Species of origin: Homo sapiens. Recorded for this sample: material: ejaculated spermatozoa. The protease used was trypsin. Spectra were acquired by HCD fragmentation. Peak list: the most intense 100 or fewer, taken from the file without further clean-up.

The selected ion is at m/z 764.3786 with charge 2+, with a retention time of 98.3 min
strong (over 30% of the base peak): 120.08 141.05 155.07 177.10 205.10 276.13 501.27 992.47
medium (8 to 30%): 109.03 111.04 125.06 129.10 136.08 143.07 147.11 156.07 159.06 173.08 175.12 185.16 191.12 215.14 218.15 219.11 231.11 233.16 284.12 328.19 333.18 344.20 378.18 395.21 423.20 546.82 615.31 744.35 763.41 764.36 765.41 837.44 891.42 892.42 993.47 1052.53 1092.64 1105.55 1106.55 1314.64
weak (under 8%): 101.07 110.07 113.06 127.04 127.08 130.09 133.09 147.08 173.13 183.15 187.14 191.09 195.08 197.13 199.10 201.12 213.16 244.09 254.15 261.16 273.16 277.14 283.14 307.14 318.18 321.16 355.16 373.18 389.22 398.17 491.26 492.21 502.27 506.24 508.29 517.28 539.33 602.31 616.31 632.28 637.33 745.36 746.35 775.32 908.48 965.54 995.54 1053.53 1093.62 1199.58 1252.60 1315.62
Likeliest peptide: GFAFITFENPADAK
Chance of being right: 99%
Also possible: none
Mods: none | Precursor error: +1.4 ppm | Precursor neutral mass: 1526.743 Da
Fragment ions:
imm F 120.08
y1-H2O 129.10
y1-NH3 130.09
y1 147.11
a2 177.10
int IT-CO 187.14
int FA-CO 191.12
int IT-H2O 197.13
y2-NH3 201.12
b2 205.10
int IT 215.14
y2 218.15
int FA 219.11
int FI-CO 233.16
int EN 244.09
int FI 261.16
b3 276.13
b3 13C 277.14
int NPA 283.14
int PAD 284.12
y3 333.18
int PADA 355.16
a4 395.21
int NPAD 398.17
b4 423.20
int TFEN 492.21
y5 501.27
y5 13C 502.27
y6 615.31
b6 637.33
y7 744.35
y8 891.42
y8 13C 892.42
y9 992.47
y9 13C 993.47
y10 1105.55
y10 13C 1106.55